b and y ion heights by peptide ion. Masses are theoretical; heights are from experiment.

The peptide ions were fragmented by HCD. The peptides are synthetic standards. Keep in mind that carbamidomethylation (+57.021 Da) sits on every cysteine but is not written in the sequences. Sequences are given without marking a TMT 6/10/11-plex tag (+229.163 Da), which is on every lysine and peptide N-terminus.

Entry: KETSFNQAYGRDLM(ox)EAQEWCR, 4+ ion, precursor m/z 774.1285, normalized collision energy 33
175.119=100 [y1] | 294.218=25 [b1^2] | 358.739=75 [b2^2] | 409.263=50 [b3^2]
452.779=50 [b4^2] | 521.229=75 [y3] | 526.313=50 [b5^2] | 580.986=25 [b11^3]
583.335=75 [b6^2] | 619.328=75 [b12^3] | 647.364=100 [b7^2] | 650.271=25 [y4]
682.882=100 [b8^2] | 749.049=25 [b15^3] | 764.414=50 [b9^2] | 849.367=50 [y6]
858.428=25 [b18^3] | 978.410=25 [y7]

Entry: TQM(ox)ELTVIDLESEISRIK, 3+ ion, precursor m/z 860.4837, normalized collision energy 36
323.234=4 [y3^2] | 331.218=20 [b1] | 376.276=85 [y1] | 423.292=17 [y5^2]
459.276=17 [b2] | 487.813=4 [y6^2] | 489.360=33 [y2] | 531.329=50 [y7^2]
595.851=4 [y8^2] | 606.312=4 [b3] | 652.393=100 [y9^2] | 709.906=8 [y10^2]
732.493=8 [y4] | 735.354=11 [b4] | 766.448=16 [y11^2] | 815.982=11 [y12^2]
845.577=8 [y5] | 848.439=13 [b5] | 866.506=19 [y13^2] | 923.048=18 [y14^2]
949.486=12 [b6] | 974.620=7 [y6] | 987.570=17 [y15^2] | 1048.555=12 [b7]
1061.652=21 [y7] | 1102.588=4 [b17^2] | 1161.639=10 [b8] | 1190.694=18 [y8]
1276.666=17 [b9] | 1303.778=17 [y9] | 1418.805=21 [y10] | 1531.889=15 [y11]

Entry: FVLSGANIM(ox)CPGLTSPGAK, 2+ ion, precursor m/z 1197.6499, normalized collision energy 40
376.276=35 [y1] | 377.239=62 [b1] | 447.313=14 [y2] | 476.307=63 [b2]
504.334=7 [y3] | 589.391=38 [b3] | 601.387=100 [y4] | 676.423=24 [b4]
688.419=32 [y5] | 733.445=21 [b5] | 789.467=17 [y6] | 804.482=26 [b6]
902.551=5 [y7] | 918.525=48 [b7] | 959.572=6 [y8] | 1031.609=21 [b8]
1056.625=30 [y9] | 1178.644=3 [b9] | 1216.656=7 [y10]

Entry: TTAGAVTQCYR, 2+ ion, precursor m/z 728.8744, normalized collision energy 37
175.119=100 [y1] | 331.218=42 [b1] | 338.182=13 [y2] | 432.266=25 [b2]
503.303=19 [b3] | 560.324=23 [b4] | 626.271=7 [y4] | 631.361=89 [b5]
727.319=14 [y5] | 730.430=72 [b6] | 826.388=14 [y6] | 831.477=36 [b7]
897.425=12 [y7] | 954.446=47 [y8] | 959.536=21 [b8] | 1025.483=48 [y9]
1119.567=18 [b9] | 1126.531=79 [y10]

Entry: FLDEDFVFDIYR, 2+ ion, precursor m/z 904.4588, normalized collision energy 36
175.119=48 [y1] | 338.182=11 [y2] | 377.239=45 [b1] | 451.266=100 [y3]
490.323=19 [b2] | 566.293=10 [y4] | 605.350=48 [b3] | 713.362=6 [y5]
734.392=11 [b4] | 812.430=3 [y6] | 849.419=70 [b5] | 959.499=63 [y7]
996.488=44 [b6] | 1074.526=13 [y8] | 1095.556=30 [b7] | 1203.568=37 [y9]
1242.624=7 [b8] | 1318.595=19 [y10] | 1357.651=46 [b9] | 1431.679=21 [y11]
1470.735=3 [b10] | 1633.799=8 [b11]

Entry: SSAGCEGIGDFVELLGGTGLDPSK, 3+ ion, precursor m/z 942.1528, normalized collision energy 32
280.684=2 [y3^2] | 376.276=14 [y1] | 404.234=2 [b2] | 463.308=5 [y2]
475.271=3 [b3] | 532.293=3 [b4] | 560.361=100 [y3] | 675.387=26 [y4]
692.323=8 [b5] | 788.472=8 [y5] | 821.366=15 [b6] | 845.493=20 [y6]
878.388=17 [b7] | 946.541=9 [y7] | 991.472=29 [b8] | 1003.562=12 [y8]
1048.493=6 [b9] | 1060.584=34 [y9] | 1163.520=28 [b10] | 1173.668=6 [y10]
1310.588=12 [b11] | 1409.657=9 [b12] | 1415.794=2 [y12] | 1538.699=11 [b13]
1651.783=5 [b14] | 1764.868=3 [b15] | 1821.889=2 [b16]

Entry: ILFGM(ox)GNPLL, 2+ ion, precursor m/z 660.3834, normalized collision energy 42
132.102=2 [y1] | 245.186=15 [y2] | 342.239=13 [y3] | 343.254=55 [b1]
456.338=74 [b2] | 603.407=46 [b3] | 660.428=100 [b4] | 807.464=12 [b5]
864.485=9 [b6] | 978.528=19 [b7]

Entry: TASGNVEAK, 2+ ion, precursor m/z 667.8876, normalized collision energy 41
331.218=80 [b1] | 376.276=100 [y1] | 402.255=66 [b2] | 447.313=76 [y2]
489.287=29 [b3] | 546.308=20 [b4] | 576.355=60 [y3] | 660.351=88 [b5]
675.424=22 [y4] | 759.420=53 [b6] | 846.488=20 [y6] | 888.462=96 [b7]
933.520=28 [y7] | 959.500=22 [b8] | 1004.557=58 [y8]

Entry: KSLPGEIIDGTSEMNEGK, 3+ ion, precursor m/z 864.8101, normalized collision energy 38
337.734=7 [b2^2] | 376.276=21 [y1] | 394.276=22 [b3^2] | 433.297=43 [y2]
471.313=12 [b5^2] | 535.834=100 [b6^2] | 562.340=18 [y3] | 587.428=11 [b1]
592.376=56 [b7^2] | 648.918=17 [b8^2] | 674.460=10 [b2] | 676.383=28 [y4]
706.432=44 [b9^2] | 734.942=13 [b10^2] | 785.466=8 [b11^2] | 787.544=21 [b3]
807.423=21 [y5] | 893.504=4 [b13^2] | 936.466=11 [y6] | 1023.498=11 [y7]
1070.661=13 [b6] | 1124.546=3 [y8] | 1181.567=9 [y9] | 1183.745=5 [b7]
1296.594=7 [y10]

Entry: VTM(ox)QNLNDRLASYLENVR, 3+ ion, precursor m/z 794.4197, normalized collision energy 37
175.119=92 [y1] | 274.187=8 [y2] | 329.239=54 [b1] | 388.230=38 [y3]
430.286=23 [b2] | 517.273=8 [y4] | 577.322=8 [b3] | 610.841=100 [y10^2]
630.357=15 [y5] | 668.354=8 [y11^2] | 705.380=8 [b4] | 793.420=23 [y6]
819.423=8 [b5] | 838.939=8 [y14^2] | 876.451=15 [b13^2] | 880.452=38 [y7]
902.969=15 [y15^2] | 932.993=8 [b14^2] | 951.489=62 [y8] | 997.514=8 [b15^2]
1054.536=8 [b16^2] | 1064.573=46 [y9] | 1430.762=15 [b10]